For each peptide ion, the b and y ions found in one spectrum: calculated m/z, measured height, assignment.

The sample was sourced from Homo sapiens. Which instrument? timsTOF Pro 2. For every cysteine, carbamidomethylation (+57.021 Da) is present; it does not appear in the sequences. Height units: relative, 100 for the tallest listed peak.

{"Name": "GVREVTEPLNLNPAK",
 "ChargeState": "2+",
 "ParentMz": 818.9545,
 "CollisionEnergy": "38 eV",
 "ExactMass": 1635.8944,
 "MZ": [315.203, 429.246, 442.241, 542.330, 642.357, 771.400, 866.509, 1096.600, 1208.663, 1322.706, 1324.711],
 "relInt": [60, 9, 100, 84, 34, 39, 66, 66, 29, 44, 47],
 "ann": ["y3", "y4", "b4", "y5", "b6", "b7", "y8", "y10", "b11", "b12", "y12"]}

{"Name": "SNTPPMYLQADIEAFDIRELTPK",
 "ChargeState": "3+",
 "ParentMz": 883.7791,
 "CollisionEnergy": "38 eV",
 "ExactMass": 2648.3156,
 "MZ": [202.082, 303.130, 628.276, 791.339, 856.525, 873.457, 1011.531, 1125.577, 1174.104],
 "relInt": [30, 57, 69, 27, 51, 36, 100, 56, 49],
 "ann": ["b2", "b3", "b6", "b7", "y7", "y15++", "y17++", "y19++", "y20++"]}

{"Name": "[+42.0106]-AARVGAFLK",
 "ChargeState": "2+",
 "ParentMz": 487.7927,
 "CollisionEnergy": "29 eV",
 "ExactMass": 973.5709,
 "MZ": [260.197, 341.193, 407.265, 440.262, 497.283, 535.324, 568.320, 634.392, 715.389, 790.493, 828.473, 861.531],
 "relInt": [16, 29, 13, 10, 19, 9, 51, 19, 100, 1, 38, 18],
 "ann": ["y2", "b3", "y3", "b4", "b5", "y5", "b6", "y6", "b7", "y7", "b8", "y8"]}

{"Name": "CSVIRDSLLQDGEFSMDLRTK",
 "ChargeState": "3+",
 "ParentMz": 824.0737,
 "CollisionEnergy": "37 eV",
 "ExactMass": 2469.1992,
 "MZ": [248.070, 248.160, 347.138, 404.262, 409.695, 425.726, 460.222, 466.237, 499.260, 517.346, 522.779, 563.782, 586.808, 592.292, 616.324, 632.373, 644.322, 649.806, 672.832, 713.835, 731.350, 737.354, 763.413, 770.377, 810.888, 818.383, 826.919, 850.445, 854.404, 870.435, 927.949, 931.467, 977.438, 997.514, 1005.999, 1044.551, 1062.541, 1112.030, 1112.076, 1126.556, 1155.592, 1162.554, 1172.609, 1183.578, 1287.636, 1298.604, 1344.658, 1426.663, 1473.700, 1620.769, 1652.831],
 "relInt": [29, 29, 16, 22, 26, 26, 11, 28, 42, 63, 33, 25, 35, 100, 16, 40, 36, 31, 36, 25, 23, 69, 49, 19, 42, 3, 19, 48, 11, 21, 27, 57, 31, 27, 39, 16, 25, 24, 29, 18, 20, 25, 30, 6, 27, 34, 24, 13, 7, 19, 8],
 "ann": ["b2", "y2", "b3", "y3", "b7++", "y7++", "b4", "b8++", "y8++", "y4", "b9++", "y9++", "b10++", "y10++", "b5", "y5", "b11++", "y11++", "b12++", "y12++", "b6", "b13++", "y6", "y13++", "b14++", "b7", "y14++", "y7", "b15++", "y15++", "y16++", "b8", "b17++", "y8", "y17++", "b9", "y18++", "b19++", "y19++", "y9", "y20++", "b20++", "b10", "y10", "b11", "y11", "b12", "y12", "b13", "b14", "y14"]}

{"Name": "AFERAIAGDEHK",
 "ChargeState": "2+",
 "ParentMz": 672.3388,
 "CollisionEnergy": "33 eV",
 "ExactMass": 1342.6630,
 "MZ": [284.172, 413.214, 585.263, 656.300, 688.378, 759.415, 840.421, 931.463, 1060.506],
 "relInt": [100, 37, 40, 16, 24, 18, 24, 40, 48],
 "ann": ["y2", "y3", "y5", "y6", "b6", "b7", "y8", "b9", "b10"]}

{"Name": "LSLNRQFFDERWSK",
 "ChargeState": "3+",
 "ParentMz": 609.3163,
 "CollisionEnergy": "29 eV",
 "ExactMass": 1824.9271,
 "MZ": [292.679, 353.188, 356.709, 410.701, 420.224, 430.243, 561.291, 576.325, 699.849, 703.862, 705.368, 712.410, 756.871, 796.902, 813.413, 820.395, 840.418, 856.929, 859.478, 967.463, 1114.532, 1121.574, 1250.616],
 "relInt": [12, 37, 45, 38, 23, 34, 45, 27, 20, 32, 7, 31, 50, 26, 58, 32, 13, 100, 23, 7, 6, 31, 8],
 "ann": ["b5++", "y5++", "b6++", "y6++", "y3", "b7++", "b9++", "y4", "y10++", "b11++", "y5", "b6", "y11++", "b12++", "y12++", "y6", "b13++", "y13++", "b7", "y7", "y8", "b9", "b10"]}

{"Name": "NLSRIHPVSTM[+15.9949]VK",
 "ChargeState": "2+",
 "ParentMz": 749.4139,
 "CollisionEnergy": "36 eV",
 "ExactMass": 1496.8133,
 "MZ": [393.217, 581.296, 584.351, 721.410, 777.417, 917.532, 1004.564, 1270.694],
 "relInt": [76, 83, 93, 53, 85, 100, 40, 27],
 "ann": ["y3", "y5", "b5", "b6", "y7", "b8", "b9", "y11"]}